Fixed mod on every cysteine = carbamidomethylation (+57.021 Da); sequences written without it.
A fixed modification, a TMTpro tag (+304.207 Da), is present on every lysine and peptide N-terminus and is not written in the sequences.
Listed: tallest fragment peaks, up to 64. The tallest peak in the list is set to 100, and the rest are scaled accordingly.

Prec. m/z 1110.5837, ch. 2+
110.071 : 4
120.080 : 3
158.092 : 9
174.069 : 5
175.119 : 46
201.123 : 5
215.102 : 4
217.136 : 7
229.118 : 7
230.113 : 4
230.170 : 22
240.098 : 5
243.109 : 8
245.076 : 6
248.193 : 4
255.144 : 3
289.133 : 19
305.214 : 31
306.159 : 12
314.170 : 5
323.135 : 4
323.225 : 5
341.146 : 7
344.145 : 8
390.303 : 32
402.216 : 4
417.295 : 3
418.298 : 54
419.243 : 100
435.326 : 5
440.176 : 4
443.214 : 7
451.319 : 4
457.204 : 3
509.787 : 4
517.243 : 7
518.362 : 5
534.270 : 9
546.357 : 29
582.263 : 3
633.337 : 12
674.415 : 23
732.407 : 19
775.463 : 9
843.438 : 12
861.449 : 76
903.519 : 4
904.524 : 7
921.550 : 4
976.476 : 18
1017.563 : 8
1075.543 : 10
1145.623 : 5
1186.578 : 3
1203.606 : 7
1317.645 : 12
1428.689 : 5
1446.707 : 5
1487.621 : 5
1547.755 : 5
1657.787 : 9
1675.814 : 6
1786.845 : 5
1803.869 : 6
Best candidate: LQQTQNQVDEVVDIMR - firm, 99%
Modifications: only the fixed ones
Precursor mass error: -0.6 ppm
Source protein: Vesicle-associated membrane protein 3 (Vamp3, P63024)
Protein positions: 19-34
Neutral mass: 2219.153 Da
Interpreted peaks:
y3+	419.243
y7+	861.449
b1+	418.298
y1+	175.119
a1+	390.303
whole tag	305.214
b2+	546.357
b3+	674.415
y2-NH3+	289.133
y6+	732.407
y8+	976.476
y11+	1317.645
y5+	633.337
y7-H2O+	843.438
y2+	306.159
y9+	1075.543
y14-NH3+	1657.787
b4+	775.463
y4+	534.270
y1-NH3+	158.092
b6+	1017.563
QN internal	243.109
VDE internal	344.145
y10+	1203.606
y4-NH3+	517.243
EV internal	229.118
VDEV internal	443.214
DE internal	245.076
b7+	1145.623
y12-NH3+	1428.689
VVD internal	314.170
EV-CO internal	201.123
a2+	518.362
y3-NH3+	402.216
QT internal	230.113
VD internal	215.102
b5+	903.519
NQVD internal	457.204
y10-NH3+	1186.578

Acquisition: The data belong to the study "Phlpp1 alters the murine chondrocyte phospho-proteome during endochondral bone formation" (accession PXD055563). The sample analysed here came from Mus musculus. Recorded for this sample: material: chondrocytes; extract: total protein (unenriched); fraction: 08. Cleaved with trypsin. Tandem mass spectra were obtained on Orbitrap Fusion Lumos.